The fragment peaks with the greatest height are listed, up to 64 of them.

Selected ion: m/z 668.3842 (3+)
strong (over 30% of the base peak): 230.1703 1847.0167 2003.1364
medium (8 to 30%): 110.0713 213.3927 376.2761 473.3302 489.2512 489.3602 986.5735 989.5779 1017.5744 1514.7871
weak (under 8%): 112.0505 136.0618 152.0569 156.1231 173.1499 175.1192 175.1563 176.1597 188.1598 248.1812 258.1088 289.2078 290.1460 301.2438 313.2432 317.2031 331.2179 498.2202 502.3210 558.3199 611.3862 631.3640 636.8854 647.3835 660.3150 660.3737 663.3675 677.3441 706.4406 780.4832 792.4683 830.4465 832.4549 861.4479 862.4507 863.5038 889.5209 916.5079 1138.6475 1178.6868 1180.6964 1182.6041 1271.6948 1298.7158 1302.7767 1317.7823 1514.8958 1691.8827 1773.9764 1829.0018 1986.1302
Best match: [TMT6plex]-SGN[Deamidated]GNK[TMT6plex]PPSTDLK[TMT6plex] - 98%
Modifications: a TMT 6/10/11-plex tag on the N-terminus, deamidation on N3, a TMT 6/10/11-plex tag on K6 and a TMT 6/10/11-plex tag on K13
Calculated mass: 2002.1304 Da
Precursor error: +0.2 ppm
Share of listed intensity explained: 57%
Cleavages seen: 9 of 12
Protein's organism: Homo sapiens
Observed mass: 2002.131 Da
Matched peaks:
2003.1364,parent
230.1703,tag ion
986.5735,y7
1017.5744,b6
376.2761,y1
489.3602,y2
989.5779,a6
1514.7871,b11
489.2512,b3
1514.8958,y10
889.5209,y6
317.2031,b1
1298.7158,b9
660.3150,b5
498.2202,int(PPSTD)
792.4683,y5
289.2078,a1

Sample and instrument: Biological source: Homo sapiens. The sample: material: esophageal biopsy; multiplexed: Barrett's esophagus, paired adjacent normal and non-Barrett's control biopsies. The enzyme used for digestion was trypsin. Data were collected on Q Exactive HF-X. Fragment m/z values are singly charged equivalents where a charge could be assigned, and as recorded otherwise.